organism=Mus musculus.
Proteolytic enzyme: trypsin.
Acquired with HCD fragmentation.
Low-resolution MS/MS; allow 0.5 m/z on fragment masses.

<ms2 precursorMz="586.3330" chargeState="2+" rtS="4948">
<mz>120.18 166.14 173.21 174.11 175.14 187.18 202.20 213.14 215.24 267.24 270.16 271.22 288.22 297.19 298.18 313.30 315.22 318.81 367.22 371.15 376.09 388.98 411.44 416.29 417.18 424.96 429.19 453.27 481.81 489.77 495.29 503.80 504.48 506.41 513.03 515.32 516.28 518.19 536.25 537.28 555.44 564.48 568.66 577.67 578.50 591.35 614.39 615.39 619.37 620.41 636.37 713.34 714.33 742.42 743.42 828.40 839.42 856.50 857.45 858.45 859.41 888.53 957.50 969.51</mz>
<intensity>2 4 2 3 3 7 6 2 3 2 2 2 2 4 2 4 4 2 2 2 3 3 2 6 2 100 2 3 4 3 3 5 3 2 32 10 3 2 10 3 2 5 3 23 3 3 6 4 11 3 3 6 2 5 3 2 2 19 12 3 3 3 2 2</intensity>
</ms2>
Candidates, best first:
* VDPLQPPHLR: 55%
* none of these: 45%
Identified fragments: 424.96 is y3 or b4, 619.37 is y5, 620.41 is y5+i